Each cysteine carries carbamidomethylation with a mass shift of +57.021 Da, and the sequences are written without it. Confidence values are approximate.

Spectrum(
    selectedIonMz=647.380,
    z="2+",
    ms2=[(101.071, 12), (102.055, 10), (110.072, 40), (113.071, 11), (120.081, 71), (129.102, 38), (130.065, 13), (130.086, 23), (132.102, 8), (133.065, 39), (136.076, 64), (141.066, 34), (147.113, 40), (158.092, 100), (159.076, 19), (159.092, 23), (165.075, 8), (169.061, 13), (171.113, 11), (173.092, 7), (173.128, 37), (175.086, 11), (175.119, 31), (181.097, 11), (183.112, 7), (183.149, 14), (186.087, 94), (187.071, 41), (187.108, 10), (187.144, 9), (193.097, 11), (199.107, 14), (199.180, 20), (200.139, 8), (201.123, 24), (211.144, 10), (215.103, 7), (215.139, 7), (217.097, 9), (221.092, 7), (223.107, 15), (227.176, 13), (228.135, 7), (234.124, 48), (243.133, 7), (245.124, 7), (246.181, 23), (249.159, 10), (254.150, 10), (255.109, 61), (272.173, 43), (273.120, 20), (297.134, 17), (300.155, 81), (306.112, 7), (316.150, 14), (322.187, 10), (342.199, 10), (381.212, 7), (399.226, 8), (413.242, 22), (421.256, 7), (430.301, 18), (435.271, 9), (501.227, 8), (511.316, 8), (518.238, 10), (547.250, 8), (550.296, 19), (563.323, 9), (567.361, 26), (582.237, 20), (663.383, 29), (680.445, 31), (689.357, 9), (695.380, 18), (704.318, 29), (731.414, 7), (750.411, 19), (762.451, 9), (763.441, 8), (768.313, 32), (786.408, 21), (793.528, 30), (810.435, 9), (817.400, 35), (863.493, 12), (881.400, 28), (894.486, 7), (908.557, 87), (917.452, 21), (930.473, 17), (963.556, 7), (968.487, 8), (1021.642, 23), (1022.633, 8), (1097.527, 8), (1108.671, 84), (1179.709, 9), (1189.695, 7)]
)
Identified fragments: imm. H at 110.072; y1-H2O+ at 129.102; y1-NH3+ at 130.086; y1+ at 147.113; a2+ at 158.092; b2-NH3+ at 169.061; b2+ at 186.087; a3+ at 245.124; y2+ at 246.181; b3-H2O+ at 255.109; b3+ at 273.120; internal-SID at 316.150; internal-LHA at 322.187; internal-IDI at 342.199; internal-HAIV at 421.256; y4+ at 430.301; internal-ILHA at 435.271; b5+ at 501.227; y5+ at 567.361; y6+ at 680.445; y7+ at 793.528; y8+ at 908.557; y9+ at 1021.642; y10+ at 1108.671; y11+ at 1179.709
Plausible peptides:
1. NASIDILHAIVK [0.99]
Mods: none
Monoisotopic mass: 1292.7452 Da
Explained intensity: 38%
Source protein: 26S proteasome non-ATPase regulatory subunit 11A (psmd11a, F6P3G4)
Measured neutral mass: 1292.745 Da
Residues whose order the peaks leave open: A9-I10

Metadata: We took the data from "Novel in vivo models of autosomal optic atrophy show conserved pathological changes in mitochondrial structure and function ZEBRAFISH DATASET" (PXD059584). The sample material stems from Danio rerio. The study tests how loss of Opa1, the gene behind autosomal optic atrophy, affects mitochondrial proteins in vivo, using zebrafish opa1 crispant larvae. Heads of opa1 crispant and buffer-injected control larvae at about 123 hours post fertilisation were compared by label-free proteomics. Sample conditions: material: larval heads. Digestion was done with trypsin. The peptides were measured on Q Exactive. Multiply charged fragments may be listed at their singly charged m/z, since the data were charge-deconvoluted.